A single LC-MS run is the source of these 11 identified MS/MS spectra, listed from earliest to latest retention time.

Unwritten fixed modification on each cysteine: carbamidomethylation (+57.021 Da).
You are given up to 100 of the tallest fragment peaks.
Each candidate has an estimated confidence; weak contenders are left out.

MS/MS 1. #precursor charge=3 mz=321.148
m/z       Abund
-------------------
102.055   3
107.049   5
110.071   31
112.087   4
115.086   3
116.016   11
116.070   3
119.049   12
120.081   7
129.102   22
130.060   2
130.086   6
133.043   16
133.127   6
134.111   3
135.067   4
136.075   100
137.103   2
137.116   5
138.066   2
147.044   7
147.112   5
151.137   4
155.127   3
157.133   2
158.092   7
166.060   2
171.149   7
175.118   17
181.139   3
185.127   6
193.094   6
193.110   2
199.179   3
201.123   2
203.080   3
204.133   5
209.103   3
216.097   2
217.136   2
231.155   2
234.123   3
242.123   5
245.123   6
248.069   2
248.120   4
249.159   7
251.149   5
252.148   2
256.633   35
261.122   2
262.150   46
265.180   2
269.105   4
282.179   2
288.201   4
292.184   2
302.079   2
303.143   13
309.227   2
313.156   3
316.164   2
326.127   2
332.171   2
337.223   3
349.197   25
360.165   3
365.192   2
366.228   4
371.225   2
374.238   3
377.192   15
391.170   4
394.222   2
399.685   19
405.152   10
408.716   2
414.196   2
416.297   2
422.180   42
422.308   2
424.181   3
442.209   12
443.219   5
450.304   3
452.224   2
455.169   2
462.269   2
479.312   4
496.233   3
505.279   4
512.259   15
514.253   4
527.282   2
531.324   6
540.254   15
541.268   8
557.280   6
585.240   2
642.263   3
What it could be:
#1 YRGYCSR | 99%
Source protein: Signal recognition particle subunit SRP68 (SRP68, Q9UHB9)
Position in protein: 83-89
Measured neutral mass: 960.422 Da
Peaks accounted for:
112.087  imm(R-NH3)
133.043  imm(C(cam))
136.075  imm(Y)
158.092  y1-NH3
175.118  y1
203.080  y3-NH3²⁺
245.123  y2-NH3
248.069  internal CS
262.150  y2
303.143  b2-NH3
349.197  a3
360.165  b3-NH3
377.192  b3
391.170  y6-NH3²⁺
399.685  y6²⁺
405.152  y3-NH3
422.180  y3
512.259  a4
540.254  b4
585.240  y4
642.263  y5

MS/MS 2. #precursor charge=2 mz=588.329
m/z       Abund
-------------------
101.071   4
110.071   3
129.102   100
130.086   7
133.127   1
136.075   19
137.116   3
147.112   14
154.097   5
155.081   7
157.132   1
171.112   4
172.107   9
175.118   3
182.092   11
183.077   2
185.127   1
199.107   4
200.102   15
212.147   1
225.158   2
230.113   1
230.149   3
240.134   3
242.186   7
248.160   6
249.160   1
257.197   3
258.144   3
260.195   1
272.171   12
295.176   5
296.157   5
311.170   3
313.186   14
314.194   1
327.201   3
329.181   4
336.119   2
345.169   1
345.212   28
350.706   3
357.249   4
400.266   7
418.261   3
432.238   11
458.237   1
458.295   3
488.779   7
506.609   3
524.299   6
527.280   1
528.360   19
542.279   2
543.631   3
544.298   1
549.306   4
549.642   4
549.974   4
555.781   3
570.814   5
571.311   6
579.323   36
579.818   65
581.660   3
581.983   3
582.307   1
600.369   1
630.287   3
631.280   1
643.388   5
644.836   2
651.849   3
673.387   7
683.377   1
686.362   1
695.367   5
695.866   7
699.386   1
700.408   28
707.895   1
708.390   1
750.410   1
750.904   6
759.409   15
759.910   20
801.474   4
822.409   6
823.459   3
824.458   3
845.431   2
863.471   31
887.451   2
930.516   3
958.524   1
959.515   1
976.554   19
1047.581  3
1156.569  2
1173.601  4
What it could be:
#1 QALYGDKKPR | 99%
Source protein: Regulation of nuclear pre-mRNA domain-containing protein 1A (RPRD1A, Q96P16)
Position in protein: 127-136
Measured neutral mass: 1174.643 Da
Peaks accounted for:
101.071  a1
136.075  imm(Y)
157.132  internal AL-CO
172.107  a2
175.118  y1
182.092  b2-H2O
183.077  b2-NH3
185.127  internal AL
200.102  b2
257.197  internal KK
272.171  y2
295.176  b3-H2O
296.157  b3-NH3
313.186  b3
336.119  internal YGD
350.706  y6²⁺
400.266  y3
432.238  y7²⁺
458.237  b4-H2O
488.779  y8²⁺
524.299  y9²⁺
528.360  y4
579.323  p-H2O²⁺
579.818  p-NH3²⁺
630.287  b6-H2O
643.388  y5
683.377  y6-NH3
700.408  y6
863.471  y7
887.451  b8-NH3
976.554  y8

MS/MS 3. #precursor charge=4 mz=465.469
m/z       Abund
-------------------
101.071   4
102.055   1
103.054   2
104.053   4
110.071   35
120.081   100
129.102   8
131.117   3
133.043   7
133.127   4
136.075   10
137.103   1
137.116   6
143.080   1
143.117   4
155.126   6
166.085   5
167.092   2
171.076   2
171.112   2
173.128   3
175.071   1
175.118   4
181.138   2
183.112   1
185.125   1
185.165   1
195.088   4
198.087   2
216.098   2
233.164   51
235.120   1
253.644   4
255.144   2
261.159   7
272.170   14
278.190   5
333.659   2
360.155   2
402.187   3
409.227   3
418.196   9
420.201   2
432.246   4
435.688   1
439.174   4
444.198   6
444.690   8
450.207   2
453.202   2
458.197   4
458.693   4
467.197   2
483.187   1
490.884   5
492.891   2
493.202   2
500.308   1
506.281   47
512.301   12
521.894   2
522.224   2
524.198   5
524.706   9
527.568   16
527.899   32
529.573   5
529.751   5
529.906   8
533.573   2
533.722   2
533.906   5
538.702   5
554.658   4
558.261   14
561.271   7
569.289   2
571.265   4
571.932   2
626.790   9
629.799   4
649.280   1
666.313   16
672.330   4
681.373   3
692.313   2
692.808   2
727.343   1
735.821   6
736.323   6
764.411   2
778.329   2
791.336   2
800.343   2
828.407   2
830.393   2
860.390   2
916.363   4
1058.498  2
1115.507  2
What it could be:
#1 FIQSMHGPTGHCPHPR | 99%
Source protein: C-Maf-inducing protein (CMIP, Q8IY22)
Position in protein: 307-322
Measured neutral mass: 1857.847 Da
Peaks accounted for:
101.071  imm(Q)
104.053  imm(M)
110.071  imm(H)
120.081  imm(F)
133.043  imm(C(cam))
167.092  internal HG-CO
175.118  y1
195.088  internal HG
198.087  internal QS-H2O
216.098  internal QS
233.164  a2
235.120  internal PH
253.644  y4²⁺
255.144  y2-NH3
261.159  b2
272.170  y2
333.659  y5²⁺
402.187  y6²⁺
409.227  y3
418.196  y11³⁺
490.884  y13³⁺
506.281  y4
529.751  y9²⁺
529.906  b14³⁺
533.573  y14³⁺
558.261  y10²⁺
571.265  y15³⁺
626.790  y11²⁺
649.280  y5-NH3
666.313  y5
692.313  y12²⁺
735.821  y13²⁺
736.323  y13²⁺ 13C
791.336  y14-NH3²⁺
860.390  y7
1058.498  y9
1115.507  y10

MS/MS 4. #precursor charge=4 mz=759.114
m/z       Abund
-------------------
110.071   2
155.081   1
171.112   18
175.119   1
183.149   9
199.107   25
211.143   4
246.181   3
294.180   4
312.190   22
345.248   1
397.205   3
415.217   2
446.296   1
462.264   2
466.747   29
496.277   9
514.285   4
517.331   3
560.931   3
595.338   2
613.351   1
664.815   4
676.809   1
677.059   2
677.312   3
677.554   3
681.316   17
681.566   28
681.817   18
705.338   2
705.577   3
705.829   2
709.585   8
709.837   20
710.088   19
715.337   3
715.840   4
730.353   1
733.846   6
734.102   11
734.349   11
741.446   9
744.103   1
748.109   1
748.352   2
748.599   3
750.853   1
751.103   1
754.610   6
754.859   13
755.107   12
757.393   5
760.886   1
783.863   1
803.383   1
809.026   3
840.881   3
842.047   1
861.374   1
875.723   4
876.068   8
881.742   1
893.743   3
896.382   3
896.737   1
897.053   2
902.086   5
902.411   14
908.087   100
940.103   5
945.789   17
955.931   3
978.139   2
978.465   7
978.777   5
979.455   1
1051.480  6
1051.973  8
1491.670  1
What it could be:
#1 TPLPTVNERDTENHTSHGDGRQEVTSR | 99%
Source protein: MAP/microtubule affinity-regulating kinase 3 (MARK3, P27448)
Position in protein: 5-31
Measured neutral mass: 3032.427 Da
Peaks accounted for:
110.071  imm(H)
171.112  a2
175.119  y1
183.149  internal PL-CO
199.107  b2
211.143  internal PL
294.180  b3-H2O
312.190  b3
462.264  y4
466.747  y8²⁺
560.931  y15³⁺
664.815  y12²⁺
681.316  y24⁴⁺
681.566  y24⁴⁺ 13C
681.817  y24⁴⁺ 13C2
709.585  y25⁴⁺
709.837  y25⁴⁺ 13C
710.088  y25⁴⁺ 13C2
715.337  y13²⁺
715.840  y13²⁺ 13C
733.846  y26⁴⁺
734.102  y26⁴⁺ 13C
734.349  b13²⁺
754.610  p-H2O⁴⁺
754.859  p-NH3⁴⁺
755.107  p-NH3⁴⁺ 13C
783.863  y14²⁺
809.026  y21³⁺
840.881  y15²⁺
842.047  y22³⁺
875.723  y23³⁺
908.087  y24³⁺
945.789  y25³⁺
955.931  y17²⁺
978.139  y26³⁺
1051.480  b19²⁺
1051.973  b19²⁺ 13C

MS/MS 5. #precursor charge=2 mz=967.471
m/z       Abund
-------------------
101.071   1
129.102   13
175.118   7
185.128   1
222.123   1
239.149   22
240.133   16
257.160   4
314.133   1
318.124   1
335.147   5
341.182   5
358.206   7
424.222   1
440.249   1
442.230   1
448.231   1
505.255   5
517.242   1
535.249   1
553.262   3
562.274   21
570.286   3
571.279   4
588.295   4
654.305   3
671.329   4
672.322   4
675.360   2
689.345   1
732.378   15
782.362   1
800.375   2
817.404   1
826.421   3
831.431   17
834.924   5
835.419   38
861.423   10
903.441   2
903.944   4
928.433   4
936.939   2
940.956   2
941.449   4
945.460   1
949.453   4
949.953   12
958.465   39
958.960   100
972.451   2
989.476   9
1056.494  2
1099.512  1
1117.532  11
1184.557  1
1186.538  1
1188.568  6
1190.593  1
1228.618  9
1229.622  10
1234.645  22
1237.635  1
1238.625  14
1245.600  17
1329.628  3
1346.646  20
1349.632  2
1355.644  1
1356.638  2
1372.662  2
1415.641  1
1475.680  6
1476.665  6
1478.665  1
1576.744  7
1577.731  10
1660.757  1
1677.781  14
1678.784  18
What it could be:
#1 QKTTETGAQQEGIGGLCR | 99%
Source protein: Linker for activation of T-cells family member 2 (LAT2, Q9GZY6)
Position in protein: 144-161
Measured neutral mass: 1932.927 Da
Peaks accounted for:
101.071  a1
175.118  y1
239.149  b2-H2O
240.133  b2-NH3
257.160  b2
318.124  y2-NH3
335.147  y2
341.182  b3-NH3
358.206  b3
442.230  b4-NH3
448.231  y3
505.255  y4
562.274  y5
570.286  b5-H2O
588.295  b5
671.329  b6-H2O
672.322  b6-NH3
675.360  y6
689.345  b6
732.378  y7
800.375  b8-NH3
817.404  b8
861.423  y8
903.441  y17²⁺
928.433  b9-NH3
945.460  b9
958.465  p-H2O²⁺
958.960  p-NH3²⁺
972.451  y9-NH3
989.476  y9
1056.494  b10-NH3
1099.512  y10-H2O
1117.532  y10
1184.557  b11-H2O
1188.568  y11
1245.600  y12
1329.628  y13-NH3
1346.646  y13
1355.644  b13-NH3
1356.638  b13-NH3 13C
1372.662  b13
1475.680  y14
1576.744  y15
1660.757  y16-NH3
1677.781  y16
1678.784  y16 13C

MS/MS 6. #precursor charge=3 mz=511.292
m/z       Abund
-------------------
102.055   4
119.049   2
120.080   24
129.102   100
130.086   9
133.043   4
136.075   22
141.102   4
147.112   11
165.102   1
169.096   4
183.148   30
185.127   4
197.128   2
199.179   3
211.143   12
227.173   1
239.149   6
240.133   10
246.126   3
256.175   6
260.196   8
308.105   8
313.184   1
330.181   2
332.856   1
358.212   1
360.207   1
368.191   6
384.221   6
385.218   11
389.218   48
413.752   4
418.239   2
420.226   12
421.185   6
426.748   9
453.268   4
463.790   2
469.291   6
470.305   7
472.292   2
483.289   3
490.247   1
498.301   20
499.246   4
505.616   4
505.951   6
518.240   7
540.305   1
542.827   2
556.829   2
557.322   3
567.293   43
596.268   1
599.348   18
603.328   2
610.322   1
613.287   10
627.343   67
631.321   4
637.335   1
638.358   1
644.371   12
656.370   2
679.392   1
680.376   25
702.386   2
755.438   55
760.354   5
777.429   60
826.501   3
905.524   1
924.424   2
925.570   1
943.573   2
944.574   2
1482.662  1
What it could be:
#1 VRELEKPIFCLK | 99%
Source protein: Protein unc-13 homolog D (UNC13D, Q70J99)
Position in protein: 103-114
Measured neutral mass: 1530.854 Da
Peaks accounted for:
102.055  imm(E)
120.080  b2-NH3²⁺
129.102  y1-H2O
130.086  y1-NH3
133.043  imm(C(cam))
147.112  y1
183.148  internal PI-CO
211.143  internal PI
239.149  b2-NH3
256.175  b2
260.196  y2
308.105  internal FC
358.212  internal PIF
368.191  b3-NH3
385.218  b3
389.218  y6²⁺
418.239  b7-NH3²⁺
420.226  y3
421.185  internal IFC
426.748  b7²⁺
453.268  y7²⁺
470.305  a4
483.289  b8²⁺
498.301  b4
505.616  p-NH3³⁺
505.951  p-NH3³⁺ 13C
518.240  internal PIFC
556.829  b9²⁺
567.293  y4
599.348  a5
610.322  b5-NH3
627.343  b5
631.321  internal PIFCL
680.376  y5
755.438  b6
777.429  y6
905.524  y7

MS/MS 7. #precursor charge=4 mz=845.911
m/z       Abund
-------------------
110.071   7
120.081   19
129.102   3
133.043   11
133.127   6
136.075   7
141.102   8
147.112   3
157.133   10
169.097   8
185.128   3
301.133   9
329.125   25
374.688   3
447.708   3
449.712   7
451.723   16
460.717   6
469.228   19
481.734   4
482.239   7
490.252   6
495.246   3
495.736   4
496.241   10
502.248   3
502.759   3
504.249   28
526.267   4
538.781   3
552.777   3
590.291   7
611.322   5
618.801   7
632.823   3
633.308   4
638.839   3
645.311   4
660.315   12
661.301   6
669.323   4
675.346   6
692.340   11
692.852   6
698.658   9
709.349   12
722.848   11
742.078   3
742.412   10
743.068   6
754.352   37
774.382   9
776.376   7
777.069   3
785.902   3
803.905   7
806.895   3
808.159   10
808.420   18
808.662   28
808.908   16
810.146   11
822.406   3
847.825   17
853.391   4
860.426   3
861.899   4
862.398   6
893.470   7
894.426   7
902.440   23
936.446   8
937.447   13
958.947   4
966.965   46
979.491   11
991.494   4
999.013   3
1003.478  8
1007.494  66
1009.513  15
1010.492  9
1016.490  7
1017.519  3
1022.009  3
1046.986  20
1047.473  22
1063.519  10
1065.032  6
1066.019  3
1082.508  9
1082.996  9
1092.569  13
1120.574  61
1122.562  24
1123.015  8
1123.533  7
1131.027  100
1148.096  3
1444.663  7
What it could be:
#1 LFREEFNALPACPIQATCEAASKEENKEK | 90%
Source protein: Receptor-type tyrosine-protein phosphatase alpha (PTPRA, P18433)
Position in protein: 240-268
Measured neutral mass: 3379.615 Da
Peaks accounted for:
120.081  imm(F)
129.102  y1-H2O
133.043  imm(C(cam))
147.112  y1
329.125  internal PAC
495.246  b8-H2O²⁺
495.736  b8-NH3²⁺
504.249  b8²⁺
675.346  b5
754.352  y20³⁺
776.376  y6
822.406  b6
853.391  y15-NH3²⁺
861.899  y15²⁺
862.398  y15²⁺ 13C
936.446  b7
966.965  y17²⁺
979.491  a8
991.494  y8
1007.494  b8
1046.986  y18²⁺
1082.508  y19²⁺
1120.574  b9
1131.027  y20²⁺

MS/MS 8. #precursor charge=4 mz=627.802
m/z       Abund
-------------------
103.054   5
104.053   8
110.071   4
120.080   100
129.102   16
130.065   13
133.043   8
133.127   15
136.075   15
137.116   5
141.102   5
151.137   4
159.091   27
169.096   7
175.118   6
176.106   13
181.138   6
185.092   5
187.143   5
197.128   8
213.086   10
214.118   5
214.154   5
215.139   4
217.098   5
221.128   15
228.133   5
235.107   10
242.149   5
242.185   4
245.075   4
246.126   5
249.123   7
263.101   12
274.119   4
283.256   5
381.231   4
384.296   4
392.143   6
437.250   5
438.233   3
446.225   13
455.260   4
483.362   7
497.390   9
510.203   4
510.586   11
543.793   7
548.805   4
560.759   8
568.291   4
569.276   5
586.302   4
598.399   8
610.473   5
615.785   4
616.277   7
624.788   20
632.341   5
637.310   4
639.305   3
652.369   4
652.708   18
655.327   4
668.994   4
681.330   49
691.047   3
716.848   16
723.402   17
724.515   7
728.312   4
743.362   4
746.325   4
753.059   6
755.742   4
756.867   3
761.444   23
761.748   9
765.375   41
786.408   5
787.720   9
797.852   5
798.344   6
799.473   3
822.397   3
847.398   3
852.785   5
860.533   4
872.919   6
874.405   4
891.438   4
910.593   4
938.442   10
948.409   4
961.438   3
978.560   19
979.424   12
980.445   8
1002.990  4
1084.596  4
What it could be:
#1 FDELKMTNPAIQNDFSYYRR | 99%
Source protein: CYFIP-related Rac1 interactor B (CYRIB, Q9NUQ9)
Position in protein: 142-161
Measured neutral mass: 2507.179 Da
Peaks accounted for:
104.053  imm(M)
120.080  imm(F)
136.075  imm(Y)
141.102  internal PA-CO
169.096  internal PA
175.118  y1
214.154  internal IQ-CO
235.107  a2
242.149  internal IQ
242.185  internal LK
245.075  internal DE
263.101  b2
392.143  b3
446.225  y6²⁺
510.586  y12³⁺
560.759  y8²⁺
615.785  y9-H2O²⁺
616.277  y9-NH3²⁺
624.788  y9²⁺
639.305  internal PAIQND
681.330  y10²⁺
716.848  y11²⁺
756.867  y12-NH3²⁺
765.375  y12²⁺
822.397  y13²⁺
847.398  b7-H2O
872.919  y14²⁺
891.438  y6
938.442  y15²⁺
961.438  b8-H2O

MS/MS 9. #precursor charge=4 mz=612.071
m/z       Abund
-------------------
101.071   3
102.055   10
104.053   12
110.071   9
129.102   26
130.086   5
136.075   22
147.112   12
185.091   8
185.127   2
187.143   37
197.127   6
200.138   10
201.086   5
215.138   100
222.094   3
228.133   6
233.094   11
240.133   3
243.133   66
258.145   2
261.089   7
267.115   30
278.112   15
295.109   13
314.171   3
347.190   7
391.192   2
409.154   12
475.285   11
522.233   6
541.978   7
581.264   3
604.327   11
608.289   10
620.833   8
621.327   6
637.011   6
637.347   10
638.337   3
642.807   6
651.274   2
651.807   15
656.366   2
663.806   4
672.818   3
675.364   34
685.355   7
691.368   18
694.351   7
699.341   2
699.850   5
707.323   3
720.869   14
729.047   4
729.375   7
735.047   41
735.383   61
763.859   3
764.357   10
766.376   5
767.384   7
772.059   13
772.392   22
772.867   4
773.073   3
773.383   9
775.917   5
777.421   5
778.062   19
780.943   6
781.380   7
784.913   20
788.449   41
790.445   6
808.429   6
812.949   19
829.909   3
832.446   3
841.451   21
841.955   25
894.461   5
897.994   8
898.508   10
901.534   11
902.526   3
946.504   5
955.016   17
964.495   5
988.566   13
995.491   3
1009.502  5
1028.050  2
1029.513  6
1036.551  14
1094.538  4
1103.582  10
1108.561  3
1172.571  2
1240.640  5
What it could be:
#1 LEMYNILKAEHDSILAEKAEK | 99%
Source protein: Threonine--tRNA ligase 1, cytoplasmic (TARS1, P26639)
Position in protein: 58-78
Measured neutral mass: 2444.255 Da
Peaks accounted for:
102.055  imm(E)
104.053  imm(M)
110.071  imm(H)
129.102  y1-H2O
130.086  y1-NH3
136.075  imm(Y)
147.112  y1
185.127  internal LA
200.138  internal KA
201.086  internal AE
215.138  a2
228.133  internal NI
233.094  internal EM-CO
243.133  b2
258.145  y2-H2O
261.089  internal EM
267.115  internal MY-CO
278.112  internal YN
295.109  internal MY
314.171  internal LAE
347.190  y3
391.192  internal YNI
409.154  internal MYN
475.285  y4
522.233  internal MYNI
604.327  y5
620.833  y11²⁺
637.011  y17³⁺
637.347  y17³⁺ 13C
651.274  b5
675.364  y6
685.355  y12²⁺
691.368  y18³⁺
720.869  y13²⁺
735.047  y19³⁺
735.383  y19³⁺ 13C
763.859  b13-H2O²⁺
764.357  b6
772.867  b13²⁺
775.917  y14-H2O²⁺
778.062  y20³⁺
784.913  y14²⁺
788.449  y7
832.446  y15-H2O²⁺
841.451  y15²⁺
841.955  y15²⁺ 13C
897.994  y16²⁺
901.534  y8
946.504  y17-NH3²⁺
955.016  y17²⁺
988.566  y9
1028.050  y18-NH3²⁺
1036.551  y18²⁺
1103.582  y10
1240.640  y11

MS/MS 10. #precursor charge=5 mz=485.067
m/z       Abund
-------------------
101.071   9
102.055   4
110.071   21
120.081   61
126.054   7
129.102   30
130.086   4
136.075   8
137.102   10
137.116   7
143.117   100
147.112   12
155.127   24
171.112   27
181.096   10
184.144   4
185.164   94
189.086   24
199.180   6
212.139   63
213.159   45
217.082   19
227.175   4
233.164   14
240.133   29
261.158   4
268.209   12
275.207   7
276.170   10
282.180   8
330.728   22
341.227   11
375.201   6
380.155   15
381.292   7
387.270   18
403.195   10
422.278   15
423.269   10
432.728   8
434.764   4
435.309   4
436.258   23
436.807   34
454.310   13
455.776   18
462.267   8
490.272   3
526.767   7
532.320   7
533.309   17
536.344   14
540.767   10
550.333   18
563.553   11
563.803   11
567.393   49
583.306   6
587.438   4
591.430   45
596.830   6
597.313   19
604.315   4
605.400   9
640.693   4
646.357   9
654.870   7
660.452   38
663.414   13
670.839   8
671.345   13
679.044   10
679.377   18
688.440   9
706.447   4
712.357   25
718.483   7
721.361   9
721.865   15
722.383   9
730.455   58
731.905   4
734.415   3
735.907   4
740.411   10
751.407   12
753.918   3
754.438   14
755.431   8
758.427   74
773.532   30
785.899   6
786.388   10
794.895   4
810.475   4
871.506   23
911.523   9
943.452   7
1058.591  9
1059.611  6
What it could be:
#1 AVSEVCRIPTHLFTFIQFKK | 99%
Source protein: RNA-binding protein RO60 (RO60, P10155)
Position in protein: 114-133
Measured neutral mass: 2420.299 Da
Peaks accounted for:
101.071  imm(Q)
102.055  imm(E)
110.071  imm(H)
120.081  imm(F)
129.102  y1-H2O
130.086  y1-NH3
143.117  a2
147.112  y1
171.112  b2
240.133  b3-H2O
275.207  y2
422.278  y3
532.320  y4-H2O
533.309  y4-NH3
550.333  y4
646.357  y10-NH3²⁺
654.870  y10²⁺
663.414  y5
679.044  y16³⁺
679.377  y16³⁺ 13C
753.918  y12²⁺
810.475  y6
911.523  y7
1058.591  y8

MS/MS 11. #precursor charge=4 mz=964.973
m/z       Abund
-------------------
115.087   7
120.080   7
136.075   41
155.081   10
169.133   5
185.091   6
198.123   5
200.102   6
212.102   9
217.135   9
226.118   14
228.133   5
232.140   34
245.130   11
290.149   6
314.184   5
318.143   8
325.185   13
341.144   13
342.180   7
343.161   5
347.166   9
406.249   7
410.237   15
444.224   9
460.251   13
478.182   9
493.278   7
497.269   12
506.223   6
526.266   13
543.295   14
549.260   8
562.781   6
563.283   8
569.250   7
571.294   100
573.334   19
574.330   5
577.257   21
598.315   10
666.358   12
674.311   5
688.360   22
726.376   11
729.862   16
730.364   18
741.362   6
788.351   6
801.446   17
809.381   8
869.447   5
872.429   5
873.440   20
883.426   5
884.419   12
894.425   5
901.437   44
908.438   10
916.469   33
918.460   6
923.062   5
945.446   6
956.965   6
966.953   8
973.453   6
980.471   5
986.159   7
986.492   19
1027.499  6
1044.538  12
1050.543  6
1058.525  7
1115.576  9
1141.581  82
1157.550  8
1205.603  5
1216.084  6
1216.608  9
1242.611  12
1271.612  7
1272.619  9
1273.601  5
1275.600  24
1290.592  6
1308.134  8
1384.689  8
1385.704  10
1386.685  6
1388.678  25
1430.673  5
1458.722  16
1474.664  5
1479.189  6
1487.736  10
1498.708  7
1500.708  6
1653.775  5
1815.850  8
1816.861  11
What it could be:
#1 AGVDYAPNLPPFPSPADVKETMTPGYPQDLDIIDGR | 99%
Source protein: Tensin-3 (TNS3, Q68CZ2)
Position in protein: 798-833
Measured neutral mass: 3855.863 Da
Peaks accounted for:
120.080  imm(F)
136.075  imm(Y)
155.081  internal PG
185.091  internal PS
198.123  internal PQ-CO
212.102  internal PN
226.118  internal PQ
228.133  b3
232.140  y2
318.143  internal PGY
325.185  internal PNL
341.144  internal PQD
342.180  internal PPF
343.161  b4
347.166  y3
460.251  y4
506.223  b5
526.266  internal PPFPS
549.260  a6
562.781  y10-NH3²⁺
563.283  y10-NH3²⁺ 13C
569.250  internal PQDLD
571.294  y10²⁺
573.334  y5
577.257  b6
666.358  internal PNLPPF
674.311  b7
688.360  y6
729.862  y13²⁺
730.364  y13²⁺ 13C
788.351  b8
801.446  y7
872.429  y24³⁺
873.440  a9
883.426  b9-H2O
884.419  b9-NH3
901.437  b9
916.469  y8
980.471  b10-H2O
1027.499  y9-NH3
1044.538  y9
1141.581  y10
1216.084  y22²⁺
1242.611  b12
1308.134  y24²⁺
1458.722  y13

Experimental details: The biological material was derived from Homo sapiens. Experimental condition: extract: whole proteome; method: triplex SILAC (light/medium/heavy), basic reversed-phase fractionation, Q Exactive; silac mix: light lenalidomide 1 uM, medium lenalidomide 10 uM, heavy DMSO; fraction: 13. The protease used was trypsin. Method used for fragmentation: HCD.